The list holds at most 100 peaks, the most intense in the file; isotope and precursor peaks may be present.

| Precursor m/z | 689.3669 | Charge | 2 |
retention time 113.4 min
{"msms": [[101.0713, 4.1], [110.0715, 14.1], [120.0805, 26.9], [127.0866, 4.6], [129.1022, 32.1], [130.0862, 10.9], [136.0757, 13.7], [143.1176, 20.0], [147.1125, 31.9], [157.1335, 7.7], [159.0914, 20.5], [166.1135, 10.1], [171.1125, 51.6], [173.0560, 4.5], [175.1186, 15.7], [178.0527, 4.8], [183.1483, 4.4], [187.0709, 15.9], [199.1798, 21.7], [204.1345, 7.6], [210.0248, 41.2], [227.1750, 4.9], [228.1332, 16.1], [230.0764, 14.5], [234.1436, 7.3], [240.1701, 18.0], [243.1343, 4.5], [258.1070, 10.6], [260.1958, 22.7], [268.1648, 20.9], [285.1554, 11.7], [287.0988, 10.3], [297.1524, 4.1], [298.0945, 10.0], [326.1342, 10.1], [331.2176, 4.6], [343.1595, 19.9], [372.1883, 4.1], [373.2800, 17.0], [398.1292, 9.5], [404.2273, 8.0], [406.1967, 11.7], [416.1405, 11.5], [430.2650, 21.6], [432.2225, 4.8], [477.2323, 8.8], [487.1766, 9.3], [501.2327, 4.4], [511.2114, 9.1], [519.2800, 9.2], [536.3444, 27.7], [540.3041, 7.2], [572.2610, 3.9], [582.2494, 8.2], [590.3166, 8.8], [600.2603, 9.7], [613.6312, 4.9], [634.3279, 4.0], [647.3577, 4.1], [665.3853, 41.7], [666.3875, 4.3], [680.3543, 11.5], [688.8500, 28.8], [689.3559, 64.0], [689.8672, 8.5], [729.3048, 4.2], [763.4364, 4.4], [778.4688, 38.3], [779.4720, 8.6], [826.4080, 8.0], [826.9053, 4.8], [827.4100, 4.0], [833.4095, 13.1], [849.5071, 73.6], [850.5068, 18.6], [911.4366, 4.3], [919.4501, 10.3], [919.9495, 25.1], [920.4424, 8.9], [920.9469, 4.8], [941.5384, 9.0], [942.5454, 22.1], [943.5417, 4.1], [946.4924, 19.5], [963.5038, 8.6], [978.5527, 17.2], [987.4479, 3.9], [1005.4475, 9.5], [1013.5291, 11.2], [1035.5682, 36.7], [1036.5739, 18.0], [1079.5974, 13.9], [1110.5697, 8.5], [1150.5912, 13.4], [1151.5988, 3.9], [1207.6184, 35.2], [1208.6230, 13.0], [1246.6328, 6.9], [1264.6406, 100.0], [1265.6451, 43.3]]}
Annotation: y12 (1264.6406) | y7 (849.5071) | b2 (171.1125) | y12+i (1265.6451) | y5 (665.3853) | y6 (778.4688) | y9 (1035.5682) | y11 (1207.6184) | y1-H2O (129.1022) | y1 (147.1125) | y4 (536.3444) | y2 (260.1958) | int(LL-CO) (199.1798) | a2 (143.1176) | b4 (343.1595) | y7+i (850.5068) | y9+i (1036.5739) | y8 (978.5527) | y3 (373.2800) | b3 (228.1332) | int(GE) (187.0709) | int(GGD) (230.0764) | imm. Y (136.0757) | y10 (1150.5912) | y11+i (1208.6230) | int(IEY) (406.1967) | precursor-H2O^2 (680.3543) | y1-NH3 (130.0862) | int(GEA) (258.1070) | int(GGDG) (287.0988) | b7 (600.2603) | b10 (1005.4475) | int(IEYL) (519.2800) | b6-H2O (511.2114) | int(AIEY) (477.2323) | y6+i (779.4720) | b7-H2O (582.2494) | y12-H2O (1246.6328) | int(LL) (227.1750) | int(IE) (243.1343) | int(GD) (173.0560) | y5+i (666.3875) | y10+i (1151.5988) | b10-H2O (987.4479)
Assignment: IGGDGEAIEYLLK [almost certain]
PTMs: none
Monoisotopic mass: 1376.7187 Da
Error: +0.4 ppm
Explained intensity: 58%
Bond coverage: 12 of 12
Source protein: Aminoglycoside phosphotransferase domain-containing protein (PA4701, Q9HV96)
Position in protein: 93-105
Organism: Pseudomonas aeruginosa
Observed mass: 1376.719 Da
Order taken from the database: none

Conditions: Biological source: Pseudomonas aeruginosa PAO1. Experimental condition: strain: PAO1; material: cell lysate; medium: iron-starvation medium. The digesting enzyme was trypsin. Measurements were performed with Q Exactive as the instrument.